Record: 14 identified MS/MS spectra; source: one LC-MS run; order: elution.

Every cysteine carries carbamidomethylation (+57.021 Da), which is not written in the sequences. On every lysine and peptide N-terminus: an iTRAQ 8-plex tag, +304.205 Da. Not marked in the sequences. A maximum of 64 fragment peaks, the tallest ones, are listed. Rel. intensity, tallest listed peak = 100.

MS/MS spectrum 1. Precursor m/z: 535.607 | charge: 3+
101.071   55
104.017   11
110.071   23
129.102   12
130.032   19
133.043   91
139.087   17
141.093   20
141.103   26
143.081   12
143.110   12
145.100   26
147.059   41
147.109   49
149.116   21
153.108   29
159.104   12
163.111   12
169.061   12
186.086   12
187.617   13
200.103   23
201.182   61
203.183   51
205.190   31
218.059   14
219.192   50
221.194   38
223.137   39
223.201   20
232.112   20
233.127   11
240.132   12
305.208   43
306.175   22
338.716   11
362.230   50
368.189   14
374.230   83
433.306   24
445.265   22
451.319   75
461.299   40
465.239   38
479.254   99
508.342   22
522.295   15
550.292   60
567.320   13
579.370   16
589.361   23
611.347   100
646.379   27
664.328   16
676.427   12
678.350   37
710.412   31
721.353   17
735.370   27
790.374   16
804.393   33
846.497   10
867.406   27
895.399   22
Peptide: CAQGCICK
Chance of being right: 90%
Precursor neutral mass: 1603.799 Da
Order taken from the database: A2-Q3, C5-I6
Ion assignments: 451.32: y1; 611.35: y2; 306.18: y2++; 465.24: b1; 664.33: b3; 721.35: b4; 433.31: y1-H2O; 101.07: immonium Q; 133.04: immonium C(cam); 305.21: intact tag

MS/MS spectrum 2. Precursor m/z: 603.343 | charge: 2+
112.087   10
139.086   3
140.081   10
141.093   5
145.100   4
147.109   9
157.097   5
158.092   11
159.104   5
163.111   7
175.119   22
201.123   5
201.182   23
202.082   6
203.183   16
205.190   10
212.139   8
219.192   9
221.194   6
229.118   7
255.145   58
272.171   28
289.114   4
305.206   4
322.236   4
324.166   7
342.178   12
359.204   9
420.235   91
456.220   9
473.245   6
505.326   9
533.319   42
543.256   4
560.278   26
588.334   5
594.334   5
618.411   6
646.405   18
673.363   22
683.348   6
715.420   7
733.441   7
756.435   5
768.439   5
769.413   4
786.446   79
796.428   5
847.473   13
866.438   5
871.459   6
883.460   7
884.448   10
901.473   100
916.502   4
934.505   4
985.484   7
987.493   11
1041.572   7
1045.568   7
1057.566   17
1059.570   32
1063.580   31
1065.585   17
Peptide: DLISNSPR
Chance of being right: 99%
Precursor neutral mass: 1204.671 Da
Order taken from the database: none
Ion assignments: 175.12: y1; 272.17: y2; 359.20: y3; 473.25: y4; 560.28: y5; 673.36: y6; 786.45: y7; 420.24: b1; 533.32: b2; 646.41: b3; 733.44: b4; 847.47: b5; 934.51: b6; 158.09: y1-NH3; 255.15: y2-NH3; 342.18: y3-NH3; 456.22: y4-NH3; 543.26: y5-NH3; 768.44: y7-H2O; 769.41: y7-NH3; 715.42: b4-H2O; 916.50: b6-H2O; 505.33: a2; 618.41: a3; 594.33: precursor-H2O++; 201.12: IS internal; 202.08: SN internal; 289.11: SNS internal; 112.09: immonium R-NH3

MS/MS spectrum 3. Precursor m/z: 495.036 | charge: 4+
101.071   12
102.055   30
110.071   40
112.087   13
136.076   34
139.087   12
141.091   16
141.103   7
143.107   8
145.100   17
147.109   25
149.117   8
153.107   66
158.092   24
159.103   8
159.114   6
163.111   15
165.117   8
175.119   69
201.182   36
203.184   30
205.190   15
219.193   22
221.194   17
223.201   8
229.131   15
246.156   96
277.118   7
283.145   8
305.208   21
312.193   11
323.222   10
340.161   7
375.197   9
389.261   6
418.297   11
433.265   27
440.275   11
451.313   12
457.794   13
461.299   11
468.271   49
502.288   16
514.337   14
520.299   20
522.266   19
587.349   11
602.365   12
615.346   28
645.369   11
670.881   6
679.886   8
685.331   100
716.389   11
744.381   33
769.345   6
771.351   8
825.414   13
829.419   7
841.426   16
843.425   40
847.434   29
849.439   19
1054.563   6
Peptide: QSVESDIHGLRK
Chance of being right: 90%
Precursor neutral mass: 1976.115 Da
Order taken from the database: E4-D6, G9-R11
Ion assignments: 451.31: y1; 389.26: y4++; 457.79: y5++; 514.34: y6++; 679.89: y9++; 433.27: b1; 520.30: b2; 670.88: y9-H2O++; 502.29: b2-H2O; 101.07: immonium Q; 102.06: immonium E; 110.07: immonium H; 112.09: immonium R-NH3; 305.21: intact tag

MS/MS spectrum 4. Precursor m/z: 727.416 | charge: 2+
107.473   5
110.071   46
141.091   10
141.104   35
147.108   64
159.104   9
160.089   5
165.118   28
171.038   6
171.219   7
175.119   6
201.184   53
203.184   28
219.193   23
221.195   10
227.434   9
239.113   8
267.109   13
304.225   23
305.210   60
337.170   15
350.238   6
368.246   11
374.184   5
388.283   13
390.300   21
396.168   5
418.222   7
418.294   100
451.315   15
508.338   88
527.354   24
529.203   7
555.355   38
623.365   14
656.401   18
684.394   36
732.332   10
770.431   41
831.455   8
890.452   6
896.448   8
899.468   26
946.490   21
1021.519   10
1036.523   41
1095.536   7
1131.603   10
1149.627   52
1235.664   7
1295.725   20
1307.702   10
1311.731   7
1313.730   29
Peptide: LHEFDGK
Chance of being right: 99%
Precursor neutral mass: 1452.817 Da
Order taken from the database: none
Ion assignments: 451.32: y1; 508.34: y2; 623.37: y3; 770.43: y4; 899.47: y5; 1036.52: y6; 418.29: b1; 555.36: b2; 684.39: b3; 831.46: b4; 946.49: b5; 390.30: a1; 527.35: a2; 656.40: a3; 239.11: HE-CO internal; 267.11: HE internal; 529.20: HEFD internal; 110.07: immonium H; 305.21: intact tag

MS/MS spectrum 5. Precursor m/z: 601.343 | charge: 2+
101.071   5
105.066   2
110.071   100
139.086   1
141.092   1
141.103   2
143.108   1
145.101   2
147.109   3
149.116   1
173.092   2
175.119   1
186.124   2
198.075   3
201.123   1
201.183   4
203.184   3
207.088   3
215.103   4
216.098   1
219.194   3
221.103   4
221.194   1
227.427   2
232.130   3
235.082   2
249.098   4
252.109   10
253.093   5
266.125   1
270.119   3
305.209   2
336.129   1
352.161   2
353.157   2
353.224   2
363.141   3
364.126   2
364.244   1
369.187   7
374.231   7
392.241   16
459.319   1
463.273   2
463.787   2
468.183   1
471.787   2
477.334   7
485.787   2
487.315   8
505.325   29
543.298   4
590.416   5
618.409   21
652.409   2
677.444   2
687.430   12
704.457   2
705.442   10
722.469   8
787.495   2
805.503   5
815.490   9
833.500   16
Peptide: SLISQHNV
Chance of being right: 98%
Precursor neutral mass: 1200.671 Da
Order taken from the database: N7-V8
Ion assignments: 232.13: y2; 369.19: y3; 392.24: b1; 505.33: b2; 618.41: b3; 705.44: b4; 833.50: b5; 485.79: b6++; 215.10: y2-NH3; 352.16: y3-NH3; 487.32: b2-H2O; 687.43: b4-H2O; 815.49: b5-H2O; 364.24: a1; 477.33: a2; 590.42: a3; 677.44: a4; 805.50: a5; 201.12: IS internal; 216.10: SQ internal; 252.11: HN internal; 266.13: QH internal; 353.16: SQH internal; 101.07: immonium Q; 110.07: immonium H; 305.21: intact tag

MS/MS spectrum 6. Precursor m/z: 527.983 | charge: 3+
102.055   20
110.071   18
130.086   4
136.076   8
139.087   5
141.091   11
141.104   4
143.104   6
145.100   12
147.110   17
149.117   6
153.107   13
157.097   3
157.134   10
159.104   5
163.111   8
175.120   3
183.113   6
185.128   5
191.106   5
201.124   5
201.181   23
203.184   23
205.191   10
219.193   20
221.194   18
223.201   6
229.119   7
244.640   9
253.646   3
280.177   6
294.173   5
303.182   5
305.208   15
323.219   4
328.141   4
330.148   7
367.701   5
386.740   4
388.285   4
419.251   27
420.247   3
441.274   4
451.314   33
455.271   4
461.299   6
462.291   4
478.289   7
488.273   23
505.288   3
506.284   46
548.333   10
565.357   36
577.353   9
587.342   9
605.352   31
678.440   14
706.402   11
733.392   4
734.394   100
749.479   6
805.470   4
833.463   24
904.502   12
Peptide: NSVEVALNK
Chance of being right: 99%
Source protein: Tyrosine--tRNA ligase (YARS1, A0A452EL91)
Precursor neutral mass: 1580.927 Da
Order taken from the database: none
Ion assignments: 451.31: y1; 565.36: y2; 678.44: y3; 749.48: y4; 419.25: b1; 506.28: b2; 605.35: b3; 734.39: b4; 833.46: b5; 904.50: b6; 548.33: y2-NH3; 488.27: b2-H2O; 587.34: b3-H2O; 478.29: a2; 577.35: a3; 706.40: a4; 805.47: a5; 157.13: AL-CO internal; 185.13: AL internal; 102.06: immonium E; 305.21: intact tag

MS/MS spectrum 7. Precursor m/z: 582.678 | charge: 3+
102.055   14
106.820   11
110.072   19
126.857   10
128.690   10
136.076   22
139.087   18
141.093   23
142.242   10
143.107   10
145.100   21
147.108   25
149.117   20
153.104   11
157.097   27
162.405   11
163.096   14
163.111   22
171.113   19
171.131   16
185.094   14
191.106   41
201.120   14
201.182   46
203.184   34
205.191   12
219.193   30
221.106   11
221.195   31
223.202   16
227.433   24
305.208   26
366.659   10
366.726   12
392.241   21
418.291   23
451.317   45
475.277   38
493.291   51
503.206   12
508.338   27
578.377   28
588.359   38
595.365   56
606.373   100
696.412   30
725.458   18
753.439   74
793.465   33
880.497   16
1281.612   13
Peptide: STIFISPTSGK
Chance of being right: 99%
Precursor neutral mass: 1745.012 Da
Order taken from the database: none
Ion assignments: 451.32: y1; 508.34: y2; 595.37: y3; 696.41: y4; 793.47: y5; 880.50: y6; 392.24: b1; 493.29: b2; 606.37: b3; 753.44: b4; 475.28: b2-H2O; 588.36: b3-H2O; 578.38: a3; 201.12: IS internal; 305.21: intact tag

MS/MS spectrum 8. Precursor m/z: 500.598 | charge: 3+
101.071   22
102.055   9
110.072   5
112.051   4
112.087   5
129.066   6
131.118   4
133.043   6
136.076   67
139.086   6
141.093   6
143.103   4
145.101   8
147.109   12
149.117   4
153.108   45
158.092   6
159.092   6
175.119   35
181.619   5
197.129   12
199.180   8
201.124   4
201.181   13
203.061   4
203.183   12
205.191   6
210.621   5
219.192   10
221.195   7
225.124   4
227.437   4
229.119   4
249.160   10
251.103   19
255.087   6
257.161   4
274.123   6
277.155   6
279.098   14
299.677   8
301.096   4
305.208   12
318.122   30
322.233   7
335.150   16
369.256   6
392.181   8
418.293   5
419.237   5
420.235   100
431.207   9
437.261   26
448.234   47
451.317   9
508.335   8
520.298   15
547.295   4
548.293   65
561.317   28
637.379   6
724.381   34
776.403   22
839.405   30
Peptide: DQIDYIICR
Chance of being right: 99%
Precursor neutral mass: 1498.772 Da
Order taken from the database: none
Ion assignments: 175.12: y1; 335.15: y2; 448.23: y3; 561.32: y4; 724.38: y5; 839.41: y6; 420.24: b1; 548.29: b2; 776.40: b4; 158.09: y1-NH3; 318.12: y2-NH3; 431.21: y3-NH3; 520.30: a2; 201.12: ID-CO internal; 229.12: ID internal; 249.16: YI-CO internal; 251.10: DY-CO internal; 274.12: IC internal; 277.16: YI internal; 279.10: DY internal; 392.18: IDY internal; 101.07: immonium Q; 112.09: immonium R-NH3; 133.04: immonium C(cam); 136.08: immonium Y

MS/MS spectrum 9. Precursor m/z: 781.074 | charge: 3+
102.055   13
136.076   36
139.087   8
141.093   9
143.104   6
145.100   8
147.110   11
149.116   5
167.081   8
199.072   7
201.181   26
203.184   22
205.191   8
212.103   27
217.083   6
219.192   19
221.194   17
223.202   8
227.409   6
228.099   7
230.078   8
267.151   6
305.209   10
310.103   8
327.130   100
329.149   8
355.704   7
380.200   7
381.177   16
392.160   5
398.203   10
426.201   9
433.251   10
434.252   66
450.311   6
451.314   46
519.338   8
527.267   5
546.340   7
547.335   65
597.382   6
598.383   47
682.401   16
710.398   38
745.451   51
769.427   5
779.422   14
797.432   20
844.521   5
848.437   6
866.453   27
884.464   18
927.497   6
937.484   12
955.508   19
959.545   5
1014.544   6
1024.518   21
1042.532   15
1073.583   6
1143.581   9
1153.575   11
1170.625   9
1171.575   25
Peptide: ELYSSASEPNDVFFK
Chance of being right: 99%
Precursor neutral mass: 2340.200 Da
Order taken from the database: none
Ion assignments: 451.31: y1; 598.38: y2; 745.45: y3; 844.52: y4; 959.55: y5; 1073.58: y6; 1170.63: y7; 434.25: b1; 547.34: b2; 710.40: b3; 797.43: b4; 884.46: b5; 955.51: b6; 1042.53: b7; 1171.58: b8; 779.42: b4-H2O; 866.45: b5-H2O; 937.48: b6-H2O; 1024.52: b7-H2O; 1153.58: b8-H2O; 519.34: a2; 682.40: a3; 927.50: a6; 1143.58: a8; 199.07: SE-H2O internal; 212.10: PN internal; 217.08: SE internal; 327.13: PND internal; 102.06: immonium E; 136.08: immonium Y; 305.21: intact tag

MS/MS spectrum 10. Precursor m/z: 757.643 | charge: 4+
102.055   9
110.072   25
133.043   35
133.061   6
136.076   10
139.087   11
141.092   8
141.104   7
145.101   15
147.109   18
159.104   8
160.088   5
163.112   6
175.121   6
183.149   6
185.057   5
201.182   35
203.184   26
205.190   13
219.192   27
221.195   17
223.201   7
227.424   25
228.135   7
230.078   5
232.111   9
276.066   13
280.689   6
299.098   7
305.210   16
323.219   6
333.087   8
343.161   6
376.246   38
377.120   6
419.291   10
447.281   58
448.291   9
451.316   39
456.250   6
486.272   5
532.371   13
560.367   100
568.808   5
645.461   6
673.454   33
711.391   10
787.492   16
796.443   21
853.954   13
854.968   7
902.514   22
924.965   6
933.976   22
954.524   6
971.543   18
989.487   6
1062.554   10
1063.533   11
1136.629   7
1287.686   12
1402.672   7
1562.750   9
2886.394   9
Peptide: AALLNDCVCDGLERPICESVK
Chance of being right: 99%
Source protein: Growth arrest specific 1 (GAS1, A0A452DUH3)
Precursor neutral mass: 3026.543 Da
Order taken from the database: G11-L12, E13-R14, P15-V20
Ion assignments: 451.32: y1; 1136.63: y7; 568.81: y7++; 711.39: y9++; 796.44: y11++; 853.95: y12++; 933.98: y13++; 1063.53: y15++; 376.25: b1; 447.28: b2; 560.37: b3; 673.45: b4; 787.49: b5; 902.51: b6; 1062.55: b7; 924.97: y13-H2O++; 419.29: a2; 532.37: a3; 645.46: a4; 228.14: LN internal; 230.08: ND internal; 276.07: DC internal; 333.09: CDG internal; 343.16: LND internal; 102.06: immonium E; 133.04: immonium C(cam); 305.21: intact tag

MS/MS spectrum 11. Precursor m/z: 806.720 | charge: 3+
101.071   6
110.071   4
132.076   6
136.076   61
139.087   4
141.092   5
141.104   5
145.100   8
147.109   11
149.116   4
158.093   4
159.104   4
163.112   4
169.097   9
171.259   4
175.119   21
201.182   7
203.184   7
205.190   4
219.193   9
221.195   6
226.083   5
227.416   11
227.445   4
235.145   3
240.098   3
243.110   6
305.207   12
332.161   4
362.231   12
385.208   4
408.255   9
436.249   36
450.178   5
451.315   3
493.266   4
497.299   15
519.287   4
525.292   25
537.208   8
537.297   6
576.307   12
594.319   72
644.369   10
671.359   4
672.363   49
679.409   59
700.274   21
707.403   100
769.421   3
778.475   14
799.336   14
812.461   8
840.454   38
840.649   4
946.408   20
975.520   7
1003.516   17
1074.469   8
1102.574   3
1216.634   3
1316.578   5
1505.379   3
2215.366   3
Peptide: GYFPAYVNQQFVYSCDR
Chance of being right: 99%
Source protein: Complement factor H (CFH, A0A452FF76)
Precursor neutral mass: 2417.138 Da
Order taken from the database: C15-D16
Ion assignments: 175.12: y1; 450.18: y3; 537.21: y4; 700.27: y5; 799.34: y6; 946.41: y7; 1074.47: y8; 1316.58: y10; 362.23: b1; 525.29: b2; 672.36: b3; 769.42: b4; 840.45: b5; 1003.52: b6; 1102.57: b7; 1216.63: b8; 158.09: y1-NH3; 497.30: a2; 644.37: a3; 812.46: a5; 975.52: a6; 141.10: PA-CO internal; 169.10: PA internal; 243.11: NQ internal; 332.16: PAY internal; 101.07: immonium Q; 136.08: immonium Y

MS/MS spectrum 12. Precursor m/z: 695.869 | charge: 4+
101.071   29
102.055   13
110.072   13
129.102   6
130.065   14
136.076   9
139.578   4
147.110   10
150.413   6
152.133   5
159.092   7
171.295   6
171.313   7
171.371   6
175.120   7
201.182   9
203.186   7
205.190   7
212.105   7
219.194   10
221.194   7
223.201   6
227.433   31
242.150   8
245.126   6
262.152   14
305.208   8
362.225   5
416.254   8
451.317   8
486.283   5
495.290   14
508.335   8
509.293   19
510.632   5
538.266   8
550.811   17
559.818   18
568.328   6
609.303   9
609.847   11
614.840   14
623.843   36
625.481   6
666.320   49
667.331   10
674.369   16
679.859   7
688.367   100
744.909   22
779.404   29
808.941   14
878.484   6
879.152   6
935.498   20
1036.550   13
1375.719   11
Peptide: RLEQWTQELQQTGVLGAFESR
Chance of being right: 99%
Precursor neutral mass: 2779.447 Da
Order taken from the database: R1-Q4, F18-E19
Ion assignments: 175.12: y1; 262.15: y2; 538.27: y4; 609.30: y5; 666.32: y6; 779.40: y7; 878.48: y8; 935.50: y9; 1036.55: y10; 416.25: b4++; 509.29: b5++; 559.82: b6++; 623.84: b7++; 1375.72: b8; 688.37: b8++; 744.91: b9++; 808.94: b10++; 245.13: y2-NH3; 550.81: b6-H2O++; 614.84: b7-H2O++; 679.86: b8-NH3++; 242.15: LQ internal; 101.07: immonium Q; 102.06: immonium E; 159.09: immonium W

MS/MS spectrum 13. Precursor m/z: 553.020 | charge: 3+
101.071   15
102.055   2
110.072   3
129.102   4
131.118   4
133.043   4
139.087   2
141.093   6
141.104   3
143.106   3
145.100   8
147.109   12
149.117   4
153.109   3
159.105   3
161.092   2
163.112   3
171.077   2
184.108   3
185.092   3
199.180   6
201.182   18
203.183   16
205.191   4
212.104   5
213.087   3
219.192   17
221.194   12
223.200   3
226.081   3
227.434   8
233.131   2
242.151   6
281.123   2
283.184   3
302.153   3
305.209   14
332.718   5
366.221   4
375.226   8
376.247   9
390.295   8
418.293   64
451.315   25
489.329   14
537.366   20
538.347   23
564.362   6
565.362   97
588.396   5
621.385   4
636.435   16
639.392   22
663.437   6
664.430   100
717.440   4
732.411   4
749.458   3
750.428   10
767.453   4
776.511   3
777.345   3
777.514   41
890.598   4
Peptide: LFVLLQTSK
Chance of being right: 99%
Precursor neutral mass: 1656.038 Da
Order taken from the database: none
Ion assignments: 451.32: y1; 538.35: y2; 639.39: y3; 767.45: y4; 418.29: b1; 565.36: b2; 664.43: b3; 777.51: b4; 890.60: b5; 621.39: y3-H2O; 750.43: y4-NH3; 375.23: y4-H2O++; 390.30: a1; 537.37: a2; 636.44: a3; 101.07: immonium Q; 305.21: intact tag

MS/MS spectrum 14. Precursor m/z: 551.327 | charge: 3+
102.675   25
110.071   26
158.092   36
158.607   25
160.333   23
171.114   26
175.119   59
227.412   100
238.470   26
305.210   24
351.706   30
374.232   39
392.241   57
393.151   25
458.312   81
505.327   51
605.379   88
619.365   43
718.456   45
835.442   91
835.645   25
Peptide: SLNTDVLFGLLR
Chance of being right: 99%
Precursor neutral mass: 1650.959 Da
Order taken from the database: T4-D5, G9-L11
Ion assignments: 175.12: y1; 458.31: y4; 605.38: y5; 718.46: y6; 392.24: b1; 505.33: b2; 619.37: b3; 835.44: b5; 158.09: y1-NH3; 171.11: GL internal; 305.21: intact tag

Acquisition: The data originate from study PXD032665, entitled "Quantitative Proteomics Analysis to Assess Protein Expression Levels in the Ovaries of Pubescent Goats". Species sampled: Capra hircus. Experimental condition: strain: Anhui white goat; material: ovary; itraq mix: prepubertal and pubertal ovaries. The digest was prepared with trypsin. MS/MS acquired on Q Exactive HF.